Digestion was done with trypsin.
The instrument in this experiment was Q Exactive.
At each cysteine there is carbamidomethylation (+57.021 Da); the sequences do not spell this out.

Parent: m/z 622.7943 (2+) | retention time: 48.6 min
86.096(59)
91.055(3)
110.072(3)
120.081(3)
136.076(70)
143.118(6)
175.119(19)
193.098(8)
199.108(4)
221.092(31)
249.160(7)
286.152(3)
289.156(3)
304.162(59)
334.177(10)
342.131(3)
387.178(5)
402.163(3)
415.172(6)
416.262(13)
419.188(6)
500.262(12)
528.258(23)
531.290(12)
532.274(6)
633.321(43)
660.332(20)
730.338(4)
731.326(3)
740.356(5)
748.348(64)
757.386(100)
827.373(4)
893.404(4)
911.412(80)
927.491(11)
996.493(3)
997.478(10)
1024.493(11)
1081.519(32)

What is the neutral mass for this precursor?
Neutral mass = 2 × (m/z − 1.00728) = 1243.574 Da.

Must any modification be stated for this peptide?
No, nothing to report.

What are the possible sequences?
YGLYDTIDER
Estimated probability: 99%

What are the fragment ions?
m/z 86.096: immonium L/I
m/z 136.076: immonium Y
m/z 175.119: y1
m/z 193.098: a2
m/z 221.092: b2
m/z 286.152: y2-H2O
m/z 304.162: y2
m/z 334.177: b3
m/z 402.163: y3-NH3
m/z 419.188: y3
m/z 532.274: y4
m/z 633.321: y5
m/z 730.338: y6-H2O
m/z 731.326: y6-NH3
m/z 748.348: y6
m/z 893.404: y7-H2O
m/z 911.412: y7
m/z 1024.493: y8
m/z 1081.519: y9
Likely interfering peptide: YGGHLPNSIGIPEDQLR/3 at m/z 622.66, with b4 415.172, y3 416.262, b5 528.258, y4 531.290, y5 660.332, y6 757.386, y8 927.491, b10 996.493